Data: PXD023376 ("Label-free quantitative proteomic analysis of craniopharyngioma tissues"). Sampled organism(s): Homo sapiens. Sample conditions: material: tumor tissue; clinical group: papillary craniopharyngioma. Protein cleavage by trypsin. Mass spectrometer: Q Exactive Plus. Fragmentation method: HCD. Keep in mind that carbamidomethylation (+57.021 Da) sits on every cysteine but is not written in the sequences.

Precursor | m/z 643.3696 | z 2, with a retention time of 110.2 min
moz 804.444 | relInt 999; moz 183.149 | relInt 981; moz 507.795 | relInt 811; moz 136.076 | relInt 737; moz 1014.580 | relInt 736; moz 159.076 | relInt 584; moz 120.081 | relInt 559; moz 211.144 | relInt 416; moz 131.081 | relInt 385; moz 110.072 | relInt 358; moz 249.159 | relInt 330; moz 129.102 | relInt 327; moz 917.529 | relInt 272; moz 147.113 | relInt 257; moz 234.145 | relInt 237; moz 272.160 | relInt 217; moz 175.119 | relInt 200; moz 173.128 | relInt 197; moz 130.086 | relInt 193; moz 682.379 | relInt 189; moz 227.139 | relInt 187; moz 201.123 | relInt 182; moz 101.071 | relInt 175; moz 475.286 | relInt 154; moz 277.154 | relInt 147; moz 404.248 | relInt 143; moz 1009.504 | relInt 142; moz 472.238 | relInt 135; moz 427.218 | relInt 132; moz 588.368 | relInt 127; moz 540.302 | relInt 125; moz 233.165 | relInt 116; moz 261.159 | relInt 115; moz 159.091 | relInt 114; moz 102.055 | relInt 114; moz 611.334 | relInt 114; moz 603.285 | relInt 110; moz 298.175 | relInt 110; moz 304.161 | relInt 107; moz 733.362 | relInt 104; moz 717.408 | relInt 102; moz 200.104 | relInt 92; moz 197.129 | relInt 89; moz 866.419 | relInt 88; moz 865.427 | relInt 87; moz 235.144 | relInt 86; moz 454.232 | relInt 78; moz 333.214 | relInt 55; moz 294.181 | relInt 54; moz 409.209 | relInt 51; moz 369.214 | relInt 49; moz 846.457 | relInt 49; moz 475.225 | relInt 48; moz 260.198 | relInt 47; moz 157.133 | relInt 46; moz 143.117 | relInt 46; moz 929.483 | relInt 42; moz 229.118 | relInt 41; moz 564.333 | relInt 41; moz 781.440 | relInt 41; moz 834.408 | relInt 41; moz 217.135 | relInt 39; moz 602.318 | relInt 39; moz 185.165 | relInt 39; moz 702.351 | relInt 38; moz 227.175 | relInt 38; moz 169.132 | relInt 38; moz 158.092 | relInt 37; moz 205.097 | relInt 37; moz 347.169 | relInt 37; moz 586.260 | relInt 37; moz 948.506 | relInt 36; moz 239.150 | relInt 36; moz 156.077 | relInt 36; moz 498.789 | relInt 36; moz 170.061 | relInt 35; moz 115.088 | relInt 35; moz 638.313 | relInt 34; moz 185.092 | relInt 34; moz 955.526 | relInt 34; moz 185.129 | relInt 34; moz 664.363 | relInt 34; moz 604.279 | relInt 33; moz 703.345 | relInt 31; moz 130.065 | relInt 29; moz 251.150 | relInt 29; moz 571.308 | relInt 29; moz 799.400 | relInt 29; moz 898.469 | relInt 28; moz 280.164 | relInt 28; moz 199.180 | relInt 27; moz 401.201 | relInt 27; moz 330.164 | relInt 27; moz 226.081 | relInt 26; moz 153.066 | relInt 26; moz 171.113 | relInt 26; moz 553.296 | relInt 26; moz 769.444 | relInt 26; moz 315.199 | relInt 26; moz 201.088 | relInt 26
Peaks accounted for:
y1 147.113
y2 234.145
y3 333.214
y4 404.248
y5 475.286
y6 588.368
y7 717.408
y8 804.444
y9 917.529
y10 1014.580
y10^2+ 507.795
y11^2+ 564.333
b2 159.076
b3 272.160
b4 369.214
y1-H2O 129.102
y1-NH3 130.086
y3-H2O 315.199
y10-H2O^2+ 498.789
a2 131.081
PIS-H2O internal 280.164
PIS internal 298.175
ISE internal 330.164
SEIA internal 401.201
PISE internal 427.218
PISEI internal 540.302
immonium E 102.055
Proposed sequence: SALPISEIAAVSK - 99%
Modifications: none
Error: -3.3 ppm
Share of listed intensity explained: 45%
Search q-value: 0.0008
Taxon: Homo sapiens
Measured neutral mass: 1284.725 Da
Termini: one end was not made by the enzyme